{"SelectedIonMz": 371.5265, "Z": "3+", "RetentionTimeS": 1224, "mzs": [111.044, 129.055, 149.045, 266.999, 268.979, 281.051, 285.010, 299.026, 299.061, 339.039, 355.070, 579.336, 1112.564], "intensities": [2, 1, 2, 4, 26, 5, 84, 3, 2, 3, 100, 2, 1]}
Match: AERIHAERM
Assignment confidence: possible
Other possibilities: none
Neutral mass: 1111.558 Da
Ions assigned:
ion	m/z
prec+	1112.564

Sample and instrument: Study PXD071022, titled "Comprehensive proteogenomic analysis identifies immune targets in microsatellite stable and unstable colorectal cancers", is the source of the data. This one is from Homo sapiens. Sample details: material: primary tumor tissue (large intestine); clinical group: colorectal adenocarcinoma; extract: HLA class I peptides (W6/32 immunoprecipitation). Prep note: protease digestion skipped. The instrument used was Orbitrap Ascend.